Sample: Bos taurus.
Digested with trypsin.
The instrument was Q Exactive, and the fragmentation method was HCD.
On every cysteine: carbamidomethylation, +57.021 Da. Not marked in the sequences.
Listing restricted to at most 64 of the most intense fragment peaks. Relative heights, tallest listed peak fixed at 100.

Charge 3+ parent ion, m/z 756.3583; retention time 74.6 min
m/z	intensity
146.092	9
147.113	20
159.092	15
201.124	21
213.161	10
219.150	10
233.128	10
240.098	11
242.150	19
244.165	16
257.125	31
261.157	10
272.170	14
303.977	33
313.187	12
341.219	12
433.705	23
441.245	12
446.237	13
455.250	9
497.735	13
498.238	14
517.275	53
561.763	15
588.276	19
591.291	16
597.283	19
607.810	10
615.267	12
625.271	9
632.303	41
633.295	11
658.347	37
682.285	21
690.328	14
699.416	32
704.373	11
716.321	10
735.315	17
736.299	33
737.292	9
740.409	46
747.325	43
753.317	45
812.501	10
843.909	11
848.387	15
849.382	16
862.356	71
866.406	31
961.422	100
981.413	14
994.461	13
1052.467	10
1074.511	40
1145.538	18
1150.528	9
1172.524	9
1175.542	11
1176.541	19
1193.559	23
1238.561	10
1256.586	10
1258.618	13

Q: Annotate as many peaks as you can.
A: [(961.422, "y9"), (862.356, "y8"), (517.275, "y5"), (753.317, "b6"), (747.325, "y7"), (632.303, "y6"), (1074.511, "y10"), (736.299, "b6-17"), (866.406, "b7"), (257.125, "int. QQ"), (1193.559, "b10"), (682.285, "b5"), (201.124, "y2-17"), (147.113, "y1"), (242.150, "int. LQ"), (1176.541, "b10-17"), (1145.538, "y11"), (735.315, "b6-18"), (849.382, "b7-17"), (848.387, "b7-18"), (446.237, "y4"), (994.461, "b8"), (615.267, "y6-17"), (441.245, "int. QALQ"), (313.187, "int. QAL"), (1175.542, "b10-18"), (1256.586, "y12-17"), (213.161, "int. IV")]

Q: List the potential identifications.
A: QFYDQALQQAIVDDDANNAK (prob. 99%)

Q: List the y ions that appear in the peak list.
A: y1, y4, y5, y6, y7, y8, y9, y10 and y11.

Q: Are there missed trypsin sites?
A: Zero missed sites.

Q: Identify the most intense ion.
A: For m/z 961.422, the assignment is y9: the last 9 residues (VDDDANNAK), charge 1+.

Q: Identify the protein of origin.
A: CD81 antigen (CD81, Q3ZCD0), residues 125 to 144.